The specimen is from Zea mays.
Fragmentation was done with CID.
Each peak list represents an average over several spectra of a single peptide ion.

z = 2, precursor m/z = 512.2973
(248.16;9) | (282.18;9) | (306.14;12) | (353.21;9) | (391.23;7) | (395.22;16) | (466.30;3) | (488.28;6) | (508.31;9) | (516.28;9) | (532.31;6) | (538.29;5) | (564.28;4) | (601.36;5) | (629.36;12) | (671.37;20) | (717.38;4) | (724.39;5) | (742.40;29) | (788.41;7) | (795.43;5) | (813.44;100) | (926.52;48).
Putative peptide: PLAAYLFTK
ID confidence: 99%
Alternatives: nothing close
Modifications: none | Calculated mass: 1022.5801 Da | Cleavages seen: 7 of 8
Labelled peaks: 248.16 -> y(2), 395.22 -> y(3), 508.31 -> y(4), 671.37 -> y(5), 742.40 -> y(6), 813.44 -> y(7), 926.52 -> y(8), 282.18 -> b(3), 353.21 -> b(4), 516.28 -> b(5), 629.36 -> b(6), 724.39 -> y(6)-18, 795.43 -> y(7)-18, 488.28 -> a(5), 601.36 -> a(6), 306.14 -> int AAY